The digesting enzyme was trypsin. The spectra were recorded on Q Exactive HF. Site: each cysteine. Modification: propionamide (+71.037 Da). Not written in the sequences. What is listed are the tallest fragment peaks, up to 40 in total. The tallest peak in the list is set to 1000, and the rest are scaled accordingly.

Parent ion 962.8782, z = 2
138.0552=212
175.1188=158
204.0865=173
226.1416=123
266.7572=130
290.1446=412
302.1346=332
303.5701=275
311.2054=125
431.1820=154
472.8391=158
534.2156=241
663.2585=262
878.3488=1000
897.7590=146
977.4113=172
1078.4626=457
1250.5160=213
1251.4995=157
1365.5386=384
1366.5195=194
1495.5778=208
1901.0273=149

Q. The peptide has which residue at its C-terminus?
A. Arginine, R.

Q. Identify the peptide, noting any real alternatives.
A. SDVEEDGDTVSQEEDDR, 0.99

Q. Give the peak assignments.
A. 878.3488 -> y7, 1078.4626 -> y9, 290.1446 -> y2, 1365.5386 -> y12, 302.1346 -> b3, 663.2585 -> y5, 534.2156 -> y4, 1250.5160 -> y11, 977.4113 -> y8, 175.1188 -> y1, 431.1820 -> b4

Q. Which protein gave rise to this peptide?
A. Calnexin (CANX, A7Z066), residues 555 to 571.

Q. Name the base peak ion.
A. The ion y7 accounts for m/z 878.3488: the last 7 residues (SQEEDDR), charge 1+.

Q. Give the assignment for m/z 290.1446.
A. m/z 290.1446 corresponds to y2, i.e. the last 2 residues (DR), charge 1+.